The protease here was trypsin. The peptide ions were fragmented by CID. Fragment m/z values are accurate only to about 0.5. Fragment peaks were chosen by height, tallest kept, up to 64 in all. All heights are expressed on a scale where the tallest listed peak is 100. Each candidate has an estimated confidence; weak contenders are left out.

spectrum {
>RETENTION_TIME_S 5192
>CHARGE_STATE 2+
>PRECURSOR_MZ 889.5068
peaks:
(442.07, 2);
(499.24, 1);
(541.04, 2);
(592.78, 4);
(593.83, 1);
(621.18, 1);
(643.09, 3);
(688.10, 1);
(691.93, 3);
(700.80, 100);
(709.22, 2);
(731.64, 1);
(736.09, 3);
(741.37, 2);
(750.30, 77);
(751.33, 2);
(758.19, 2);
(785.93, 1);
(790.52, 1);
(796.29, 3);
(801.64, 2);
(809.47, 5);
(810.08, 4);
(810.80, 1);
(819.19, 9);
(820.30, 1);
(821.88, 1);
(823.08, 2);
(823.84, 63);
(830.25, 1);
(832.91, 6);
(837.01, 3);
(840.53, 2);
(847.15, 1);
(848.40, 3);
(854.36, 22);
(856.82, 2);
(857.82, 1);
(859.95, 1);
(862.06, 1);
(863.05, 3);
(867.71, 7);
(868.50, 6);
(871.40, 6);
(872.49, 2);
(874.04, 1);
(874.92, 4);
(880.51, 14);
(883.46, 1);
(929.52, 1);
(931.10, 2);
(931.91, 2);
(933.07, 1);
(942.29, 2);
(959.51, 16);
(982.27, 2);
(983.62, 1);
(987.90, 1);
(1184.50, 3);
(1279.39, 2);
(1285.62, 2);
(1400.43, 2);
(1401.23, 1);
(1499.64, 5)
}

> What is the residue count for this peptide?
13 amino acid residues.

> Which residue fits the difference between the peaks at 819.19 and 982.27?
The gap equals 163.08 and corresponds to tyrosine (Y), which has a residue mass of 163.06.

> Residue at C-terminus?
The residue is leucine or isoleucine (L/I).

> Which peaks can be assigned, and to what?
* 819.19 = y7
* 982.27 = y8 +Y
* 1279.39 = y11 +PLS
* 796.29 = b5
* 959.51 = b6 +Y
* 1184.50 = b8 +PQ
* 592.78 = b8++
* 1400.43 = b10 +TD
* 700.80 = b10++
* 1499.64 = b11 +V
* 750.30 = b11++
* 823.84 = b12++ +F
* 942.29 = b6-NH3
* 880.51 = parent-H2O++
* 820.30 = y7 isotope
* 1401.23 = b10 isotope

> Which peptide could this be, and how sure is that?
(tmt)-LRPLSYPQTDVFL (0.99)

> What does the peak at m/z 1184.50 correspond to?
The m/z 1184.50 peak is b8, meaning the first 8 residues (LRPLSYPQ), charge 1+.

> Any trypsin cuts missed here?
None.

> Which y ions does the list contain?
y7, y8 and y11.

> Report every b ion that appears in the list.
b5, b6, b8, b10, b11 and b12.